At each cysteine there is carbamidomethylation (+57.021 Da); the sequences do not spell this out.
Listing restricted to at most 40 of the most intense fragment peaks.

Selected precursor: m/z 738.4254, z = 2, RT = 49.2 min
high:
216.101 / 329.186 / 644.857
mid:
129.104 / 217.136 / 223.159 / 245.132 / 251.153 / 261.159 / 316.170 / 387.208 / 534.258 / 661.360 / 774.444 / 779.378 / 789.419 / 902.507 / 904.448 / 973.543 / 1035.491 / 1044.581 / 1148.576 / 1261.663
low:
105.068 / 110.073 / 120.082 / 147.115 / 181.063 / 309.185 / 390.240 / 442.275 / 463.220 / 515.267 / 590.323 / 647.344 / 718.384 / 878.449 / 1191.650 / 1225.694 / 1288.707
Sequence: HIEDGNLPLLINK (90%)
Modifications: none
Elemental formula: C66H110N18O20
Calculated monoisotopic mass: 1474.8144 Da
Mass error: +14.8 ppm
Cleavages seen: 4 of 12
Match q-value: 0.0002
From protein: Helix-turn-helix domain-containing protein (BN424_mp0015, A0A1Z5AWW9)
Location: 50-62
Measured neutral mass: 1474.836 Da
Residues whose order the peaks leave open: H1-I2, E3-L7, P8-I11
Labelled peaks: 147.115 [y1+], 261.159 [y2+], 1225.694 [y11+], 251.153 [b2+], 779.378 [b7+], 129.104 [y1-H2O+], 223.159 [a2+], 110.073 [imm(H)]
Probable co-eluting peptide: SQLLMDAAIADNSK (2+, m/z 738.89): 216.101 [b2+], 329.186 [b3+], 442.275 [b4+], 463.220 [y4+], 534.258 [y5+], 647.344 [y6+], 718.384 [y7+], 789.419 [y8+], 904.448 [y9+], 1035.491 [y10+], 1148.576 [y11+], 1261.663 [y12+]

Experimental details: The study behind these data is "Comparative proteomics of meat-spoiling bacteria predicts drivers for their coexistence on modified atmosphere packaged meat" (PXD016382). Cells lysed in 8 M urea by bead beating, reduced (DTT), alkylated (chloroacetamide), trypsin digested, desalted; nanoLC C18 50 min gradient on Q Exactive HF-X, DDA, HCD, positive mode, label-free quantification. Conditions of this sample: material: bacterial cells; medium: meat simulation medium; time: exponential growth phase. Digestion was done with trypsin. Instrument and fragmentation method: Q Exactive HF-X, HCD.